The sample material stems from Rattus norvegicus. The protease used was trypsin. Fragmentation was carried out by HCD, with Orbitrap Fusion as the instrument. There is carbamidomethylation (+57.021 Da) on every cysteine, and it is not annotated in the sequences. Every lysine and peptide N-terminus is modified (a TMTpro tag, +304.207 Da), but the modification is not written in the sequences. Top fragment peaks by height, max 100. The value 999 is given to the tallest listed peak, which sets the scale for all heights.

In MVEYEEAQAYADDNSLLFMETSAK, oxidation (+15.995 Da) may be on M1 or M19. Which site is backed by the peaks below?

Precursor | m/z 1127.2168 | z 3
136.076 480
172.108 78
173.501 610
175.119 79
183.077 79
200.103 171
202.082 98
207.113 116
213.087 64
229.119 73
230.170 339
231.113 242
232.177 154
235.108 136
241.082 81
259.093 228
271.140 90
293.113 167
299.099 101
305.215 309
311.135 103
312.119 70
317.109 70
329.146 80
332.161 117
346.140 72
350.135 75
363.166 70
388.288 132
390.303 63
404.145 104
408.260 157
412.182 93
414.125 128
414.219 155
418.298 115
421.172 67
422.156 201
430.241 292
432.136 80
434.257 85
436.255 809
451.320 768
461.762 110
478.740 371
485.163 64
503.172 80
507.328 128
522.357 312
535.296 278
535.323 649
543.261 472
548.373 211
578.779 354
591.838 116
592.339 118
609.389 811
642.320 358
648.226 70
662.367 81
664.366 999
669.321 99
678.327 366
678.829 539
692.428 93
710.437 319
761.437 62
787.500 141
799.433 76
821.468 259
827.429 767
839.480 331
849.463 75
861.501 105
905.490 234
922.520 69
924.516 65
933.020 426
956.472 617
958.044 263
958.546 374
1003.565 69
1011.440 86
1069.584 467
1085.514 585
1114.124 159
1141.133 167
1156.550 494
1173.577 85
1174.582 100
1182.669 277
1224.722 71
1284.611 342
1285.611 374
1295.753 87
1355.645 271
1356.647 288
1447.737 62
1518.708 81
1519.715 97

A fit to b(1)+ at 436.255, b(3)+ at 664.366 and b(4)+ at 827.429 is obtained with M19 and not with M1. It sits on M19: MVEYEEAQAYADDNSLLFM(ox)ETSAK.

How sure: 0.90
Fragment matches: 451.320 [y(1)+ +K], 522.357 [y(2)+ +A], 609.389 [y(3)+ +S], 710.437 [y(4)+ +T], 839.480 [y(5)+ +E], 436.255 [b(1)+ +M], 535.323 [b(2)+ +V], 664.366 [b(3)+ +E], 827.429 [b(4)+ +Y], 956.472 [b(5)+ +E], 1085.514 [b(6)+ +E], 1156.550 [b(7)+ +A], 1284.611 [b(8)+ +Q], 1355.645 [b(9)+ +A], 1518.708 [b(10)+ +Y], 692.428 [y(4)-H2O+], 821.468 [y(5)-H2O+], 922.520 [y(6)-CH4SO+], 1069.584 [y(7)-CH4SO+], 1182.669 [y(8)-CH4SO+], 1295.753 [y(9)-CH4SO+], 408.260 [a(1)+], 507.328 [a(2)+], 799.433 [a(4)+], 172.108 [internal AQ-CO], 200.103 [internal AQ], 202.082 [internal NS], 207.113 [internal AY-CO], 229.119 [internal VE], 235.108 [internal AY], 241.082 [internal EE-H2O], 259.093 [internal EE], 271.140 [internal AQA], 293.113 [internal EY], 299.099 [internal DNS-H2O], 311.135 [internal EAQ-H2O], 317.109 [internal DNS], 329.146 [internal EAQ], 350.135 [internal YAD], 363.166 [internal QAY], 404.145 [internal EYE-H2O], 421.172 [internal AYAD], 422.156 [internal EYE], 432.136 [internal DDNS], 136.076 [imm. Y], 305.215 [intact tag], 1285.611 [b(8)+ 13C], 1356.647 [b(9)+ 13C], 1519.715 [b(10)+ 13C]